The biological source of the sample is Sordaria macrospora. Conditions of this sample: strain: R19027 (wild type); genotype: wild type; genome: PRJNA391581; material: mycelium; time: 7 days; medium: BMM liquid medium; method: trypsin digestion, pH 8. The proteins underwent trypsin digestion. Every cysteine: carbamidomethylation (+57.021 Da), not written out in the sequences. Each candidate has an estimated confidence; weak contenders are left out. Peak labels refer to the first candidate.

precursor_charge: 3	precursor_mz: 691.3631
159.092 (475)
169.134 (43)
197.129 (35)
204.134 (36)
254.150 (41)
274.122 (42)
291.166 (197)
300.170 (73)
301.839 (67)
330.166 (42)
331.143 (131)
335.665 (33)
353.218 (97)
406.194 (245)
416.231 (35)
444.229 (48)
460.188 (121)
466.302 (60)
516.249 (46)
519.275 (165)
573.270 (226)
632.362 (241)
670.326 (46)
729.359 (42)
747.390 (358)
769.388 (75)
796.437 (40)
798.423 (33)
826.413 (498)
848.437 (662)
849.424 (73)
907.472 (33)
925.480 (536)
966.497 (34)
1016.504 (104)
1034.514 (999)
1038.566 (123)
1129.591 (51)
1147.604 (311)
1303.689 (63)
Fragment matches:
  204.134 y2 +GK
  291.166 y3 +S
  406.194 y4 +D
  519.275 y5 +L
  632.362 y6 +L
  747.390 y7 +D
  848.437 y8 +T
  1034.514 y9 +W
  1147.604 y10 +I
  1303.689 y12 +GV
  274.122 b2 +LC
  331.143 b3 +G
  444.229 b4 +L
  573.270 b5 +E
  670.326 b6 +P
  769.388 b7 +V
  826.413 b8 +G
  925.480 b9 +V
  1038.566 b10 +I
  1016.504 y9-H2O
  1129.591 y10-H2O
  907.472 b9-H2O
  416.231 a4
  798.423 a8
  169.134 int(PV-CO)
  197.129 int(PV)
  254.150 int(PVG)
  300.170 int(IW)
  330.166 int(TDL)
  353.218 int(PVGV)
  460.188 int(CGLE)
  466.302 int(PVGVI)
  516.249 int(IWTD)
  159.092 imm(W)
Putative peptide: LCGLEPVGVIWTDLLDSGK
Probability correct: 99%
Elemental formula: C93H150N22O29S | Calculated monoisotopic mass: 2071.0660 Da | Mass error: +0.7 ppm | Share of listed intensity explained: 96% | Bond coverage: 16 of 18 | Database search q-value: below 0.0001 | Protein match: Nuclear protein localization protein 4 (SMACR_04337, A0A8S9A514) | Residues: 340-358 | Precursor neutral mass: 2071.067 Da | Residues whose order the peaks leave open: L1-C2, G18-K19